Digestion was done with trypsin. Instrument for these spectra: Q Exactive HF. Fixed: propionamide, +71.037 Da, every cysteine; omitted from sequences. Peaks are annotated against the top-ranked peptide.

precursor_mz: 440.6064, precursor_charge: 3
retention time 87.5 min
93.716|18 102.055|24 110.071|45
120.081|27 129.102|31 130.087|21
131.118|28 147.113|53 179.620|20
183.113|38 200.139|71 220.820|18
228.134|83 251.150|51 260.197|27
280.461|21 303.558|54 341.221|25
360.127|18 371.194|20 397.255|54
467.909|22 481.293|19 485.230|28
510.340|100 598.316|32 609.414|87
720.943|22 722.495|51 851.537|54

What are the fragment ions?
147.11	y1+ +K
260.20	y2+ +L
397.26	y3+ +H
510.34	y4+ +L
609.41	y5+ +V
722.50	y6+ +L
851.54	y7+ +E
228.13	b2+ +IN
341.22	b3+ +L
598.32	b5+ +QE
129.10	y1-H2O+
130.09	y1-NH3+
481.29	y8-H2O++
200.14	a2+
251.15	int(LH)
371.19	int(LQE)
102.06	immonium E
110.07	immonium H

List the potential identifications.
INLQELVLHLK, 0.99

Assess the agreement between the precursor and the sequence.
Theoretical m/z 440.6064; mass error +0.1 ppm.

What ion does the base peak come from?
m/z 510.340 corresponds to y4+, i.e. the last 4 residues (LHLK), charge 1+.

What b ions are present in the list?
b2, b3 and b5.

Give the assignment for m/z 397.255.
m/z 397.255: y3+, the last 3 residues (HLK), charge 1+.